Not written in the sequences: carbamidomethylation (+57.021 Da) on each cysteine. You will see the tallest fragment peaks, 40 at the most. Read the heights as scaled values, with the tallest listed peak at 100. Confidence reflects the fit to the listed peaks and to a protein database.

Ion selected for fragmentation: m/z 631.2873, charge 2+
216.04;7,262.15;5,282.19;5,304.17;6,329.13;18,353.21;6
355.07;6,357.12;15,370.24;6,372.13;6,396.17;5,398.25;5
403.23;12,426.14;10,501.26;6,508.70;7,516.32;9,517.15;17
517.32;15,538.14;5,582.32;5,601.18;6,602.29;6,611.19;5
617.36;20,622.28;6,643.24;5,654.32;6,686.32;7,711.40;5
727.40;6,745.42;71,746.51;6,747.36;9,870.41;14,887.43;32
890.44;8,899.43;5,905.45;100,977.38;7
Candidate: Y[+79.9663]LCQTLVER - firm
Mods: phosphorylation on Y1
Elemental formula: C51H85N14O19PS
Calculated mass: 1260.5574 Da
Explained intensity: 56%
Source protein: Tetratricopeptide repeat protein 14 (TTC14, Q96N46)
Protein positions: 380-388
Species: Homo sapiens
Precursor neutral mass: 1260.560 Da
Order taken from the database: Y1-L2, V7-R9
What each peak is: [(216.04, "a1"), (329.13, "a2"), (357.12, "b2"), (403.23, "y3"), (501.26, "y8-NH3²⁺"), (516.32, "y4"), (517.15, "b3"), (617.36, "y5"), (622.28, "p-H2O²⁺"), (745.42, "y6"), (905.45, "y7")]

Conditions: This sample is of Homo sapiens origin. Peptides were produced with trypsin as the protease.